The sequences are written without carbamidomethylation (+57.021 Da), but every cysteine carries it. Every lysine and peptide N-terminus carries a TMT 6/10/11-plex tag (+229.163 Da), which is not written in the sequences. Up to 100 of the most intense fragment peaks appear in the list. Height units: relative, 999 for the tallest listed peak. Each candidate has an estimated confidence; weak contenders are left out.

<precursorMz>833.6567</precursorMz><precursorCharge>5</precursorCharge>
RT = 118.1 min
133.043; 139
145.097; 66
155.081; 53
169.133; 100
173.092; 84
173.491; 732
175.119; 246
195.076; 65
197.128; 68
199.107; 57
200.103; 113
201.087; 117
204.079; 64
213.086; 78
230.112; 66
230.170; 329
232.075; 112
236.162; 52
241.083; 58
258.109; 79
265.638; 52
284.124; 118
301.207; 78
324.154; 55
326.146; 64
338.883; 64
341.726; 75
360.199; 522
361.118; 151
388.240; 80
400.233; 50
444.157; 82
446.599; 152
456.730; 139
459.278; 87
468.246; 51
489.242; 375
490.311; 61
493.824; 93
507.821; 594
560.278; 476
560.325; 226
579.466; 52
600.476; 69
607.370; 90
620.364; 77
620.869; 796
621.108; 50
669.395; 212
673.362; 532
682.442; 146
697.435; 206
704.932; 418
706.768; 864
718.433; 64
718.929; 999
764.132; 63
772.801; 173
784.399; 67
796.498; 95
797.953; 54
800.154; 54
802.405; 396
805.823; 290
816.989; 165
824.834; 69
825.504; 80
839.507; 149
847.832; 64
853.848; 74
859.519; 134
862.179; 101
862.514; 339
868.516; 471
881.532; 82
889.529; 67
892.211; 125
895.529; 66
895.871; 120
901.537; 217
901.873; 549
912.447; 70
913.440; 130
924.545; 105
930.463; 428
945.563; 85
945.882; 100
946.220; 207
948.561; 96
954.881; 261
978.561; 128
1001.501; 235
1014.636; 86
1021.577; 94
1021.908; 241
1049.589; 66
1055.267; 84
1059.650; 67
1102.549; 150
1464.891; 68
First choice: ASATPKPEPVPVQKPTVTSVCAETAQELAEGQR, probability 99%
Monoisotopic mass: 4163.2505 Da
From protein: PDZ and LIM domain 5 (PDLIM5, A0A8D1KNL1)
Observed mass: 4163.247 Da
Labelled peaks: b10 2+ at 718.929, b14 3+ at 706.768, b8 2+ at 620.869, b6 2+ at 507.821, b20 3+ M+1 at 901.873, y6 at 673.362, y3 at 360.199, y5 at 560.278, b19 3+ at 868.516, y8 at 930.463, y7 at 802.405, y4 at 489.242, cleaved tag at 230.170, b17 3+ at 805.823, b21 3+ at 954.881, y1 at 175.119, b23 3+ M+1 at 1021.908, y9 at 1001.501, b4 at 560.325, b20 3+ at 901.537, b9 2+ at 669.395, b16 3+ at 772.801, b12 2+ at 816.989, internal CAE at 361.118, y10 at 1102.549, b18 3+ at 839.507, internal PVQK at 682.442, y8-H2O 2+ at 456.730, immonium C(cam) at 133.043, y8-NH3 at 913.440, b22 3+ at 978.561, internal AE at 201.087, internal AQ at 200.103, internal CA at 232.075, internal PV-CO at 169.133, b23 3+ at 1021.577, b3 at 459.278, b6 at 1014.636, internal AT at 173.092, b24 3+ at 1055.267, b2 at 388.240, internal QE at 258.109, b1 at 301.207, y8-H2O at 912.447, internal PV at 197.128, y7-H2O at 784.399, b14 2+ at 1059.650, internal AT-CO at 145.097, internal QE-CO at 230.112, internal CA-CO at 204.079, internal TP at 199.107, internal PEP at 324.154, internal AT-H2O at 155.081

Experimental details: The specimen is from Sus scrofa domesticus. Sample conditions: strain: Large White; material: myocardial tissue. Cleavage enzyme: trypsin. Spectra from Orbitrap Fusion, fragmentation method HCD.